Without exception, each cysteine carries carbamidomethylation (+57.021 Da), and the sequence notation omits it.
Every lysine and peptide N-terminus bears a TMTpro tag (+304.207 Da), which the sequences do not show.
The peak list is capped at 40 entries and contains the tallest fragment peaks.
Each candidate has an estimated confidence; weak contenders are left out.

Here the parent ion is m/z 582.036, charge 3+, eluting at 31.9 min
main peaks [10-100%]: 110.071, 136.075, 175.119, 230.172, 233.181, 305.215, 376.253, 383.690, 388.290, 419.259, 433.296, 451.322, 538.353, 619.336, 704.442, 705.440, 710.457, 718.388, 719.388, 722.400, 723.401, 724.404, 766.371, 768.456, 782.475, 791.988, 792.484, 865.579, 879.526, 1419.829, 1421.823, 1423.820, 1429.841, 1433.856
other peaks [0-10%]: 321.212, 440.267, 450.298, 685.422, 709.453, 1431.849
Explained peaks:
- y1, 451.322
- y2, 538.353
- y3, 685.422
- y4, 782.475
- y5, 879.526
- y5^2, 440.267
- b1, 376.253
- b3, 865.579
- b3^2, 433.296
- whole tag, 305.215
What it could be:
- AGKPPFSK, probability 99%
Modified residues: only the fixed ones
Elemental formula: C63[13C]21H137N13[15N]6O19
Intensity explained: 36%
Backbone bonds with an ion: 6 of 7
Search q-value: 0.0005
Species: Homo sapiens

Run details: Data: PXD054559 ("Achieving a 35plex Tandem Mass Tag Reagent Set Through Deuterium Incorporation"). Sample from Homo sapiens. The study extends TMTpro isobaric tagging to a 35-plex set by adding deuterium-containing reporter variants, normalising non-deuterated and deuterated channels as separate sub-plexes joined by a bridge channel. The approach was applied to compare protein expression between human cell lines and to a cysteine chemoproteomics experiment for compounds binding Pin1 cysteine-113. Sample conditions: material: cells. Proteins were proteolysed with trypsin. Acquired with HCD fragmentation.